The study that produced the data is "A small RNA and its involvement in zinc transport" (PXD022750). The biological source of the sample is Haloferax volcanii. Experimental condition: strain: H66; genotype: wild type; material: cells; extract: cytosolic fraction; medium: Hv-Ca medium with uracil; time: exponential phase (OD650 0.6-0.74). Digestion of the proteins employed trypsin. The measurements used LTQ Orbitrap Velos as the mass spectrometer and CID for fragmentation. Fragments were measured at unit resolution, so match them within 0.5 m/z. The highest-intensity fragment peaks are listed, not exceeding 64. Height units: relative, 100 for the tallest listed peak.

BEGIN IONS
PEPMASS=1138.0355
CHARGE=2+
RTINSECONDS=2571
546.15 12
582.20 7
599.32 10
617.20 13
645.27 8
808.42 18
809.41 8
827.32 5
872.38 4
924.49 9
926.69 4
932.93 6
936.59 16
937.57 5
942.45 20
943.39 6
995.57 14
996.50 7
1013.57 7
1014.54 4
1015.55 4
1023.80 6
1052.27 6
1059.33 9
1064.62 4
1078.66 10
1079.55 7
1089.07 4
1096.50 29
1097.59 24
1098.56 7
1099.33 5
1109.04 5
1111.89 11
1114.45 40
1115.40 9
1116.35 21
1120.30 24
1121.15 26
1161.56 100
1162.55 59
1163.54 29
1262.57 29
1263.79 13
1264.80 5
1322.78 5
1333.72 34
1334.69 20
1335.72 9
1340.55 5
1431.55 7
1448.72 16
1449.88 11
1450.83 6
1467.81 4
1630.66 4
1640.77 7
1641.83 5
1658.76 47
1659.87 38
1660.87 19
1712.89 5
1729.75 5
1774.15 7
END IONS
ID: TGAGNTDPLDATPQGAYVNQER (confidence 0.99)
PTMs: none
Chemical formula: C94H147N29O37
Theoretical neutral mass: 2274.0513 Da
Matched intensity: 70%
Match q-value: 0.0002
Neutral mass: 2274.056 Da
Order taken from the database: T1-G2, A3-D7, P8-L9, G15-A16, N19-R22
Fragment assignments:
546.15  y4
599.32  b7-H2O
617.20  b7
645.27  y5
808.42  y6
827.32  b9
924.49  b10-H2O
936.59  y8
937.57  y8 isotope
942.45  b10
943.39  b10 isotope
1013.57  b11
1014.54  b11 isotope
1059.33  y20++
1064.62  y9
1078.66  y21-H2O++
1096.50  b12-H2O
1097.59  b12-H2O isotope
1114.45  b12
1115.40  b12 isotope
1161.56  y10
1162.55  y10 isotope
1262.57  y11
1333.72  y12
1334.69  y12 isotope
1431.55  y13-NH3
1448.72  y13
1449.88  y13 isotope
1467.81  b16
1630.66  b17
1640.77  y15-H2O
1658.76  y15
1659.87  y15 isotope
1712.89  b18-NH3
1729.75  b18